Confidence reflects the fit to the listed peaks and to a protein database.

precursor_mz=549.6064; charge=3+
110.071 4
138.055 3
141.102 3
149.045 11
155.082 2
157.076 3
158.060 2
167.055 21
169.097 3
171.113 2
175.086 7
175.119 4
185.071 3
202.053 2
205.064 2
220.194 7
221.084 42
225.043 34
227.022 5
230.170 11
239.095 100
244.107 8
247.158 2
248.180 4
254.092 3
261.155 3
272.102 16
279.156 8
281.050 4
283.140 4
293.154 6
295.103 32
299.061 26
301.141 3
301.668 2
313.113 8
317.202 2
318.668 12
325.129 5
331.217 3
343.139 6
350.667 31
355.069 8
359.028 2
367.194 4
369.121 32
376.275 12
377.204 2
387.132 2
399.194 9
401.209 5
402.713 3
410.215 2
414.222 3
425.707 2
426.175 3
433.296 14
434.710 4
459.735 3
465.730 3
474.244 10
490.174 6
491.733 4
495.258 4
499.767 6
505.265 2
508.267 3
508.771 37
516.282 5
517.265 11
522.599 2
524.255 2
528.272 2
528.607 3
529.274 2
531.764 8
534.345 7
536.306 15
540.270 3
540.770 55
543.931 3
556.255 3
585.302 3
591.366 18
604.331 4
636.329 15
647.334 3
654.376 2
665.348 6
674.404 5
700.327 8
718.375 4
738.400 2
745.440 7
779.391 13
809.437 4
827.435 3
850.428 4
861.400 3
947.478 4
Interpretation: (+229.16)-M(+15.99)AHDPANEC(+57.02)K(+229.16)
Certainty: very high
Calculated mass: 1645.7958 Da | Matched intensity: 20% | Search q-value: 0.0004 | Organism: Oceanidesulfovibrio marinus | Order not shown by the fragments: A2-H3
Matched peaks: 376.275 (y(1) +K(+229.16)), 536.306 (y(2) +C(+57.02)), 665.348 (y(3) +E), 779.391 (y(4) +N), 850.428 (y(5) +A), 947.478 (y(6) +P), 474.244 (y(6)(2+)), 377.204 (b(1) +(+229.16)-M(+15.99)), 585.302 (b(3) +AH), 293.154 (b(3)(2+)), 700.327 (b(4) +D), 350.667 (b(4)(2+)), 399.194 (b(5)(2+) +P), 434.710 (b(6)(2+) +A), 491.733 (b(7)(2+) +N), 556.255 (b(8)(2+) +E), 647.334 (y(3)-H2O), 465.730 (y(6)-NH3(2+)), 636.329 (b(4)-CH4SO), 425.707 (b(6)-H2O(2+)), 528.272 (precursor-CH4SO(3+)), 543.931 (precursor-NH3(3+)), 110.071 (imm. H), 230.170 (whole tag), 528.607 (precursor-CH4SO(3+) M+1)

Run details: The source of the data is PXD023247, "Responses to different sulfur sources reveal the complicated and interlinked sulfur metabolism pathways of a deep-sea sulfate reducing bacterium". The biological material was derived from Oceanidesulfovibrio marinus. Recorded for this sample: run type: fraction series; strain: CS1; material: cells. Digestion protease: trypsin. Mass spectrometer Q Exactive Plus, fragmentation HCD.